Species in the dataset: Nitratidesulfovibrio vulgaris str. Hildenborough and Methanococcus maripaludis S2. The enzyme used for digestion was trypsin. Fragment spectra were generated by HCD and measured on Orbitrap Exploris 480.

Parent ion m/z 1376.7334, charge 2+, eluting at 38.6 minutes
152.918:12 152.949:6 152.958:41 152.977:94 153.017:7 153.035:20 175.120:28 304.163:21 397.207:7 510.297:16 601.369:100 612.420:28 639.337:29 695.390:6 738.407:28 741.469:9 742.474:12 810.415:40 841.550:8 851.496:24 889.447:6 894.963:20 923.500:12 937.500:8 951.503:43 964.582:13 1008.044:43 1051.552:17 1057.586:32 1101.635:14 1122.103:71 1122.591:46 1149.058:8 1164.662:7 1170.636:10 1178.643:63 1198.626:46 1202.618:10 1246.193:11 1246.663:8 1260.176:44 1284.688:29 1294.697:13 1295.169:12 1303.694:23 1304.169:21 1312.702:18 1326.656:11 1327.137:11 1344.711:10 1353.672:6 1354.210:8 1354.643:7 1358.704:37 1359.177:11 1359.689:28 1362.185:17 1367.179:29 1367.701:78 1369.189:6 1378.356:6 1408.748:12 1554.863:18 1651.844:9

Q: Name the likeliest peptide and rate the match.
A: ALPQREDIQFPINEHLIVELYSK, strong, 90%

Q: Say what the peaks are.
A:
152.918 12 unassigned
152.949 6 unassigned
152.958 41 unassigned
152.977 94 unassigned
153.017 7 unassigned
153.035 20 unassigned
175.120 28 unassigned
304.163 21 unassigned
397.207 7 y3
510.297 16 y4
601.369 100 unassigned
612.420 28 unassigned
639.337 29 y5
695.390 6 b6
738.407 28 y6
741.469 9 unassigned
742.474 12 unassigned
810.415 40 b7
841.550 8 unassigned
851.496 24 y7
889.447 6 unassigned
894.963 20 b15 2+
923.500 12 b8
937.500 8 unassigned
951.503 43 b16 2+
964.582 13 y8
1008.044 43 b17 2+
1051.552 17 b9
1057.586 32 b18 2+
1101.635 14 y9
1122.103 71 b19 2+
1122.591 46 unassigned
1149.058 8 unassigned
1164.662 7 unassigned
1170.636 10 a10
1178.643 63 b20 2+
1198.626 46 b10
1202.618 10 unassigned
1246.193 11 unassigned
1246.663 8 unassigned
1260.176 44 b21 2+
1284.688 29 y21 2+
1294.697 13 b22-H2O 2+
1295.169 12 b22-NH3 2+
1303.694 23 b22 2+
1304.169 21 unassigned
1312.702 18 unassigned
1326.656 11 unassigned
1327.137 11 unassigned
1344.711 10 y11
1353.672 6 unassigned
1354.210 8 unassigned
1354.643 7 unassigned
1358.704 37 unassigned
1359.177 11 unassigned
1359.689 28 unassigned
1362.185 17 unassigned
1367.179 29 unassigned
1367.701 78 unassigned
1369.189 6 unassigned
1378.356 6 unassigned
1408.748 12 b12
1554.863 18 y13
1651.844 9 b14